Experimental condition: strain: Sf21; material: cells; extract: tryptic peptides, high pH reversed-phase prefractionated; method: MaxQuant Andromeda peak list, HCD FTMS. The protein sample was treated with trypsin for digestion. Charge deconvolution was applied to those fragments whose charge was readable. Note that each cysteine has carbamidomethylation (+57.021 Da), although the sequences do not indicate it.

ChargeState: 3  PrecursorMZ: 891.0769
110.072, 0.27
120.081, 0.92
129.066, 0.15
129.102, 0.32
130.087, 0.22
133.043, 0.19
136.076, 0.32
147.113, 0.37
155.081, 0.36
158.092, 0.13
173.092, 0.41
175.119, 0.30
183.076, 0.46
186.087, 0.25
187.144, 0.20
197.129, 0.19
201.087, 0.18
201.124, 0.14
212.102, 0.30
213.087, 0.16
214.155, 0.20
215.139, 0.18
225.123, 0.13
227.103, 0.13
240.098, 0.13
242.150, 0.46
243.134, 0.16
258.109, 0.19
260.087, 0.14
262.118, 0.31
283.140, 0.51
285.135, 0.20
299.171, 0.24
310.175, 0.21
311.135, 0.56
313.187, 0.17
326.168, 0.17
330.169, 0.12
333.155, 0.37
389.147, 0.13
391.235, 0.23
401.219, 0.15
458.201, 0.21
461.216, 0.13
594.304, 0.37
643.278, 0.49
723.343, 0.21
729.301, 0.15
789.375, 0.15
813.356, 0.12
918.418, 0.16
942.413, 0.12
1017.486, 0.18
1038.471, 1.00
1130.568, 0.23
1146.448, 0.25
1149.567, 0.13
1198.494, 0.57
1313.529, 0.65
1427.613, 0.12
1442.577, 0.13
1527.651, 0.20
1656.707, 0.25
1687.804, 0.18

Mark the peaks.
[(110.072, "imm(H)"), (120.081, "imm(F)"), (129.066, "int(AG)"), (129.102, "y1-H2O"), (130.087, "y1-NH3"), (133.043, "imm(C(cam))"), (136.076, "imm(Y)"), (147.113, "y1"), (158.092, "int(NA-CO)"), (173.092, "a2"), (183.076, "b2-H2O"), (186.087, "int(NA)"), (187.144, "int(TI-CO)"), (197.129, "int(TI-H2O)"), (201.087, "b2"), (214.155, "int(IQ-CO)"), (215.139, "int(TI)"), (225.123, "int(IE-H2O)"), (240.098, "b3-H2O"), (242.150, "int(IQ)"), (243.134, "int(IE)"), (258.109, "b3"), (262.118, "int(FN)"), (285.135, "int(HF)"), (299.171, "int(NAI)"), (310.175, "y2"), (311.135, "b4-H2O"), (313.187, "int(AIQ)"), (333.155, "int(AFN)"), (389.147, "int(IDC)"), (458.201, "b5-H2O"), (594.304, "y4"), (643.278, "b7-H2O"), (723.343, "y5"), (729.301, "int(PSMEHF)"), (1038.471, "y8"), (1198.494, "y9"), (1313.529, "y10"), (1527.651, "y12"), (1656.707, "y13")]

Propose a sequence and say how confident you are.
- EAGAFNAIQIETIDCPSMEHFYK - firm, 99%

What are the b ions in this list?
b2 and b3.